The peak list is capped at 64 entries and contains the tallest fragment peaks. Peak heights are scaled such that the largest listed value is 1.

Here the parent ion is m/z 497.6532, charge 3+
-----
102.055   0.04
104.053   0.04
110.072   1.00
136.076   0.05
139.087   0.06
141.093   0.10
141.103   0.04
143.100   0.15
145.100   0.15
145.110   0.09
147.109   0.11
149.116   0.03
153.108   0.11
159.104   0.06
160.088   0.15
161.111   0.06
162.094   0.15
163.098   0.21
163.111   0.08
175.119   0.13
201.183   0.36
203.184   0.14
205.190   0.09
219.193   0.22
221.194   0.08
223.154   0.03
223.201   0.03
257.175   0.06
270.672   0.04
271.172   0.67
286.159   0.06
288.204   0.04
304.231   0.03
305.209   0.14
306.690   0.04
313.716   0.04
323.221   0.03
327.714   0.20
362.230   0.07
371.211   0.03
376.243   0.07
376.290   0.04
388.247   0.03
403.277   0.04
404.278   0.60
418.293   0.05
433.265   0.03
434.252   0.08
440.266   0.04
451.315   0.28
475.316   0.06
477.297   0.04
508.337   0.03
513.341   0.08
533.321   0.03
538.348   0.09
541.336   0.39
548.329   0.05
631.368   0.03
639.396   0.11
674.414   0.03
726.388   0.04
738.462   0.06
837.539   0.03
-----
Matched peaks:
110.072 → immonium H
271.172 → b2++
305.209 → tag ion
327.714 → b3++
404.278 → b1
451.315 → y1
513.341 → a2
538.348 → y2
541.336 → b2
639.396 → y3
738.462 → y4
Sequences that fit:
1. [iTRAQ8plex]-VHIVVTSK[iTRAQ8plex] 99%
Calculated monoisotopic mass: 1489.9442 Da
Precursor error: -4.3 ppm
Intensity explained: 48%
Bond coverage: 7 of 7
From protein: Collagen alpha-1(XII) chain (COL12A1, Q99715)
Protein's organism: Homo sapiens
Precursor neutral mass: 1489.938 Da

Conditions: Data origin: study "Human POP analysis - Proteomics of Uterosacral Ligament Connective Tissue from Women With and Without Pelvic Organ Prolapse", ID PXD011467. Sample source (organism): Homo sapiens. Sample details: material: uterosacral ligament connective tissue. The proteins were cleaved with trypsin. These spectra were measured on Q Exactive.